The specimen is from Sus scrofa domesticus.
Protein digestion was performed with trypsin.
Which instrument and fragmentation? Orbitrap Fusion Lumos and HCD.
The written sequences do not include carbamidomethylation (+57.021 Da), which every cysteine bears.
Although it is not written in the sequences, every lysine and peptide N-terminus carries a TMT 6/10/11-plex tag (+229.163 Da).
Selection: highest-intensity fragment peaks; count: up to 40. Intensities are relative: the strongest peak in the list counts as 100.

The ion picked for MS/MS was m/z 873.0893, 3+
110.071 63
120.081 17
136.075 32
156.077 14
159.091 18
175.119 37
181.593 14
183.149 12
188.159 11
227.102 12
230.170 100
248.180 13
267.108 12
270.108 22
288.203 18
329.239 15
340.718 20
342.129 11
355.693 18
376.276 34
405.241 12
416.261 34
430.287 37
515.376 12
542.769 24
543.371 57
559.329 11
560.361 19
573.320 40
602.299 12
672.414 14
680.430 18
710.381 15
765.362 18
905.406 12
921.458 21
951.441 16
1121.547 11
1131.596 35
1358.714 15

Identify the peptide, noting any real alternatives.
#1 VTIHECDEGSEPLGFWDALGR (prob. 0.99)

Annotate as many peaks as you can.
175.119 = y1, 416.261 = y4, 921.458 = y8, 1131.596 = y10, 329.239 = b1, 430.287 = b2, 543.371 = b3, 680.430 = b4, 340.718 = b4++, 405.241 = b5++, 542.769 = b7++, 515.376 = a3, 227.102 = internal-EP, 267.108 = internal-HE, 110.071 = imm H, 120.081 = imm F, 159.091 = imm W, 230.170 = intact tag

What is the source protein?
Supervillin (SVIL, A0A8D1RTJ4), residues 1989 to 2009 (shared; other genes: 10).

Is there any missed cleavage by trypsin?
None present.

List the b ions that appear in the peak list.
b1, b2, b3, b4, b5 and b7.